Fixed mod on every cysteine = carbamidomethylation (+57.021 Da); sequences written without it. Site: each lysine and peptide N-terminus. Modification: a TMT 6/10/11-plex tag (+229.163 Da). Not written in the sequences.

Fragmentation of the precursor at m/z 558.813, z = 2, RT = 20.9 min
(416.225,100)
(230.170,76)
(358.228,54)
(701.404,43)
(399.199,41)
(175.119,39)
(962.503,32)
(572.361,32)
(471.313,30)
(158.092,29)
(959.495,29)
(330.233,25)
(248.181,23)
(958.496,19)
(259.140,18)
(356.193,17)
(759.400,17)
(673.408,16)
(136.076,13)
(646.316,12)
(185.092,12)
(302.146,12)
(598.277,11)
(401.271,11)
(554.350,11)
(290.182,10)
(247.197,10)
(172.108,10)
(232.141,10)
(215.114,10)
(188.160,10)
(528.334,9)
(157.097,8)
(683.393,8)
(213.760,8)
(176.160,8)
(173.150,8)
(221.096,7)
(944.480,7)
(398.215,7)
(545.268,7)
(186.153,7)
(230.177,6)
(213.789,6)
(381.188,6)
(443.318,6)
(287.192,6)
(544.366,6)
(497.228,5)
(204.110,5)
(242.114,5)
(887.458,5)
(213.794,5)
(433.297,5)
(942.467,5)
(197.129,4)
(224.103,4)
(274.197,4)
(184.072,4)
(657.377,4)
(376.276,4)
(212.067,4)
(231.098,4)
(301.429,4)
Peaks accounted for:
y(1) 175.12
y(2) 232.14
y(4) 416.23
y(5) 545.27
y(6) 646.32
y(7) 759.40
b(1) 358.23
b(2) 471.31
b(3) 572.36
b(4) 701.40
y(1)-NH3 158.09
y(2)-NH3 215.11
y(3)-NH3 302.15
y(4)-H2O 398.22
y(4)-NH3 399.20
b(3)-H2O 554.35
b(4)-H2O 683.39
a(1) 330.23
a(2) 443.32
a(3) 544.37
a(4) 673.41
int(PS-CO) 157.10
int(PS) 185.09
int(PSG-H2O) 224.10
int(TE) 231.10
int(PSG) 242.11
whole tag 230.17
Suggested sequence: QLTEPSGR
Certainty: almost certain, 99%
Mods: only the fixed ones
Monoisotopic mass: 1115.6138 Da
Explained intensity: 64%
Cleavages seen: 6 of 7
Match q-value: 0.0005

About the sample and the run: The origin of the sample is Mus musculus. Insoluble proteome of hippocampus from 12-month-old wild-type and N40K transgenic mice (splicing-related Alzheimer's disease model) was profiled to find protein changes in insoluble fractions. Samples were TMT-multiplexed and fractionated by basic pH reverse-phase chromatography before LC-MS/MS. Sample details: run type: fraction series; material: hippocampus; time: 12 months of age; extract: RIPA-insoluble fraction (8 M urea, 2% SDS); tmt mix: wild type and N40K transgenic; fraction: 32. The protease used was trypsin. Acquired on Q Exactive HF with HCD.